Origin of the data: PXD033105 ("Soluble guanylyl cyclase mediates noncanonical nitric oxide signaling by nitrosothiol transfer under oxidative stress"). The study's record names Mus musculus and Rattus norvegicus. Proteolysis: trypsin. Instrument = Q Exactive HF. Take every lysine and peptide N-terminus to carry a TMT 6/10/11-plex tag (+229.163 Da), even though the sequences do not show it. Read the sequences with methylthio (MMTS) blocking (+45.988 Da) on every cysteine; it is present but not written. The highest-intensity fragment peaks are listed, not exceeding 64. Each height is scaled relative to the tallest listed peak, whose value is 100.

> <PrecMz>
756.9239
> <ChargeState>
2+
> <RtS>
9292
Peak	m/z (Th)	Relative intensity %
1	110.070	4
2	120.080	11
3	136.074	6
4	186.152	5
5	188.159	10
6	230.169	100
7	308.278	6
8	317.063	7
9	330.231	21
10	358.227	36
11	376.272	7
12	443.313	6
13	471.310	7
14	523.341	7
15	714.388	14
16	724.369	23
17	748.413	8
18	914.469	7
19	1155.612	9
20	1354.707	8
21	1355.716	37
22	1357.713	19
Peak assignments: 376.272 y1 +K; 523.341 y2 +F; 914.469 y5 +DEF; 1155.612 y7 +IQ; 358.227 b1 +Q; 471.310 b2 +I; 714.388 b4 +QD; 330.231 a1; 443.313 a2; 748.413 prec-17(2+); 120.080 immonium F; 230.169 tag ion
Peptide: QIQDEFFK
P(correct): 0.99
Modifications: only the fixed ones; Calculated mass: 1511.8390 Da; Error: -3.8 ppm; Cleavages seen: 6 of 7; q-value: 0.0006; Residues the ladder does not order: E5-F6